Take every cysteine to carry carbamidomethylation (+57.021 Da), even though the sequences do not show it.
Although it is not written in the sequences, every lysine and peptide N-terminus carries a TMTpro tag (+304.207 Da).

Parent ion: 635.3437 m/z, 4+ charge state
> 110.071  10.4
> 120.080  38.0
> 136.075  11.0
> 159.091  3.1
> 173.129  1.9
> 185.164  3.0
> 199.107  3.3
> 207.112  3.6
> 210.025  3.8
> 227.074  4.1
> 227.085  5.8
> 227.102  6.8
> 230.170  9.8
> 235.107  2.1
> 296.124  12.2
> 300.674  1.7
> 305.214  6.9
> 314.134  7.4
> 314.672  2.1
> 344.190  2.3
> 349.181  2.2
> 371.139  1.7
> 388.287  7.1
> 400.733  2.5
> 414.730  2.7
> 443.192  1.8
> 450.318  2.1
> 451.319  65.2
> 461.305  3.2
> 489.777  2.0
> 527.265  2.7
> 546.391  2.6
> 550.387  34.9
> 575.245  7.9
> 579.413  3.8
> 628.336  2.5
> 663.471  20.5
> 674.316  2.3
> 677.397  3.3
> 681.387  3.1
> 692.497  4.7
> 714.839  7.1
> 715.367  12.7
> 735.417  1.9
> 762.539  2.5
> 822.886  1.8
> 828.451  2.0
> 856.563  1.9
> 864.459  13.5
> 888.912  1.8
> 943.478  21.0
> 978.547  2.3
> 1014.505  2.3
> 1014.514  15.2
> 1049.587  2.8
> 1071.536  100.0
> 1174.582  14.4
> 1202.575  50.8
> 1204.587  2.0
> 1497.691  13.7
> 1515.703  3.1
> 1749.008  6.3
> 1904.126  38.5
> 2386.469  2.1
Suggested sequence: GEHSIDAGMPESFNVLVK, confident, 99%
Precursor mass error: +0.5 ppm
Share of listed intensity explained: 75%
Precursor neutral mass: 2537.346 Da
Residues the ladder does not order: G1-H3, P10-E11, F13-N14
Interpreted peaks: 1071.536 b8+, 451.319 y1+, 1202.575 b9+, 120.080 imm F, 550.387 y2+, 943.478 b6+, 663.471 y3+, 1014.514 b7+, 1174.582 a9+, 1497.691 b12-H2O+, 715.367 b4+, 296.124 int(PES-H2O), 110.071 imm H, 575.245 int(PESFN), 314.134 int(PES), 714.839 b11++, 305.214 whole tag, 227.102 int(PE), 207.112 int(SF-CO), 199.107 int(PE-CO), 1515.703 b12+, 414.730 b5++, 527.265 b8-H2O++, 628.336 b3+, 762.539 y4+, 674.316 int(PESFNV), 349.181 b4-H2O++, 235.107 int(SF), 314.672 b3++, 828.451 b5+, 888.912 b14++, 822.886 b13-H2O++

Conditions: Proteins were cut into peptides with trypsin. Data were collected on Orbitrap Exploris 480. Fragment peaks have been charge-reduced to 1+ wherever their charge could be determined.